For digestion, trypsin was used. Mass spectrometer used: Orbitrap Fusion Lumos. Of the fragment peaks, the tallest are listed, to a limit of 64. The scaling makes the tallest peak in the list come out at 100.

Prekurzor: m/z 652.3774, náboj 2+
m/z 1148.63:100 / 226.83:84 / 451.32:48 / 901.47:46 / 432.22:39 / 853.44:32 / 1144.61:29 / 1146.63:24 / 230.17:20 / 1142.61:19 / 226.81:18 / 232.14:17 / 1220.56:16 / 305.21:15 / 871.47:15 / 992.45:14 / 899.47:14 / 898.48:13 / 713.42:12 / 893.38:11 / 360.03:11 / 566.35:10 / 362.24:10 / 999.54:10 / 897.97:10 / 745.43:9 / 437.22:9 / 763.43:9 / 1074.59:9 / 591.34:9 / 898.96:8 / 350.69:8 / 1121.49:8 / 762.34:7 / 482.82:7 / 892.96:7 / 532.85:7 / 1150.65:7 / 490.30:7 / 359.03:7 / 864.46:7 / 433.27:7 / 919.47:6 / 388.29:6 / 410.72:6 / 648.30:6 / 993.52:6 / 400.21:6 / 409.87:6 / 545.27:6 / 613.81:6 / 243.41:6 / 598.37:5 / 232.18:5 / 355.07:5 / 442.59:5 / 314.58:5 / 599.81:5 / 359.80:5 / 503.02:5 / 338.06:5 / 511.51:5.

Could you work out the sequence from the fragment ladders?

The neutral mass is 1302.740 Da for the 2+ precursor at m/z 652.3774.

y ions in order from the C-terminus, measured from water plus a proton (19.018):
y1 451.32: +432.30 = K(+304.21)
y2 566.35: +115.03 = D
y3 713.42: +147.07 = F
How far from the last y ion to MH+? 590.33 = an unresolved gap

Reading from the N-terminal end, the b series starts at a proton (1.007):
b1 362.24: +361.23 = G with the terminal +304.21
b2 433.27: +71.03 = A
b3 490.30: +57.03 = G
b4 591.34: +101.04 = T
b6 853.44: +262.10 = tentatively D + F, or M + M, order unknown
Step from the final b ion to the whole peptide (MH+ - H2O): 432.30 = K(+304.21)

The peptide that matches is [TMTpro]-GAGTFDK[TMTpro], with a calculated mass of 1302.743 Da.

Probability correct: 99%
Identified fragments: 305.21 -> intact tag, 362.24 -> b1, 433.27 -> b2, 451.32 -> y1, 490.30 -> b3, 566.35 -> y2, 591.34 -> b4, 713.42 -> y3, 853.44 -> b6
Probable co-eluting peptide: [TMTpro]-K[TMTpro]VEVMNTDAEGR (3+, m/z 653.03): 232.14 -> y2, 432.22 -> y4, 648.30 -> y6, 762.34 -> y7, 893.38 -> y8, 992.45 -> y9, 1121.49 -> y10, 1220.56 -> y11